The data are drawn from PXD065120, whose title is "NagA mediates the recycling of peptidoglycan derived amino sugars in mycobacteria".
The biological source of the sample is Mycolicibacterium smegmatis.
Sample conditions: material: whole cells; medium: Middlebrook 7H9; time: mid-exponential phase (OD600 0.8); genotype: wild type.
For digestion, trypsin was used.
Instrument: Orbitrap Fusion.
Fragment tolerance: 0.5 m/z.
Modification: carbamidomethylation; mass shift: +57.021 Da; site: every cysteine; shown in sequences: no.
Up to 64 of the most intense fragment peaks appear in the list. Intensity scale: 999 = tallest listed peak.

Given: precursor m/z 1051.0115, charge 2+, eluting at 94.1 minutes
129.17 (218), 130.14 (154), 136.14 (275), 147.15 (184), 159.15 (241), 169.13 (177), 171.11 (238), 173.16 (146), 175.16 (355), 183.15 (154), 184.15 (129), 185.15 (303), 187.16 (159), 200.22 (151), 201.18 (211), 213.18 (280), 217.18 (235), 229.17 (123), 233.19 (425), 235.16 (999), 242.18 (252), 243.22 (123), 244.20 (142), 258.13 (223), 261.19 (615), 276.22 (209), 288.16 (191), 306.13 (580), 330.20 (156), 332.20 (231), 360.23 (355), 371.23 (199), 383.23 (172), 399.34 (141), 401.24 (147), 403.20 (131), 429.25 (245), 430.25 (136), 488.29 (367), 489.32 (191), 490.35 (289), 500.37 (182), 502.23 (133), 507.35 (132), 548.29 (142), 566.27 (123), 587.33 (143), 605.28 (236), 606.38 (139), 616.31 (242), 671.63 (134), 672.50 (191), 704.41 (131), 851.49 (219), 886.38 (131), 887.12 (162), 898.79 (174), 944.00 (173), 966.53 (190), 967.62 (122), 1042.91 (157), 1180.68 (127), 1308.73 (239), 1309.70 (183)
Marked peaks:
y1 +K 147.15
y2 +E 276.22
y4 +TI 490.35
y5 +D 605.28
y6 +V 704.41
y7 +F 851.49
y8 +D 966.53
y10 +TI 1180.68
y12 +GA 1308.73
y16++ 898.79
b2 +M(ox)S 235.16
b3 +A 306.13
b4 +P 403.20
b5 +Y 566.27
y1-H2O 129.17
y5-H2O 587.33
b2-H2O 217.18
b3-H2O 288.16
b5-H2O 548.29
immonium Y 136.14
y8 isotope 967.62
y12 isotope 1309.70
Call: M(ox)SAPYVQGATIDFVDTIEK
Confidence: very high, 99%
Theoretical neutral mass: 2100.0085 Da; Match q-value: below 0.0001; From protein: HesB/YadR/YfhF family protein (MSMEG_4272, A0R061); Location: 79-97; Protein's organism: Mycolicibacterium smegmatis; Observed mass: 2100.008 Da; Stretches of unproven order: M1-S2, V6-Q7, G8-A9, T10-I11, T16-I17